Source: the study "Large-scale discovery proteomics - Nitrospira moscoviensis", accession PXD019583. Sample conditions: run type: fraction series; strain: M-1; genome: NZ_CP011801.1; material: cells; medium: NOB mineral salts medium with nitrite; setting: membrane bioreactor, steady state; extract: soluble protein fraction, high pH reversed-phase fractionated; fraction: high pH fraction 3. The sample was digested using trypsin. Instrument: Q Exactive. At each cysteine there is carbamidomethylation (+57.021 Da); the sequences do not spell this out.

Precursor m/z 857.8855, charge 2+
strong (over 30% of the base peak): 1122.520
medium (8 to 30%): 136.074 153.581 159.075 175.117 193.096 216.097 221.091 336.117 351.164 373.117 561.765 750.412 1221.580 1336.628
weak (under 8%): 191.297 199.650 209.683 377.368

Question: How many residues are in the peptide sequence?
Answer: 15 residues in total.

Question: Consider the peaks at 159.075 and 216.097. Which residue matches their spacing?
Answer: The interval measures 57.022 and matches glycine (G), residue mass 57.021.

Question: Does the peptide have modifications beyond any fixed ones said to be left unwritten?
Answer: No reportable modification.

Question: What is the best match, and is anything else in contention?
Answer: SAGYDVPCDVEALYR
Reliability: 0.99

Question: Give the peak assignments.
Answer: imm. Y = 136.074 | b2 = 159.075 | y1 = 175.117 | int GY-CO = 193.096 | b3 = 216.097 | int GY = 221.091 | int GYD = 336.117 | int PCD = 373.117 | y9++ = 561.765 | y6 = 750.412 | y9 = 1122.520 | y10 = 1221.580 | y11 = 1336.628

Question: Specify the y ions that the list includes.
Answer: y1, y6, y9, y10 and y11.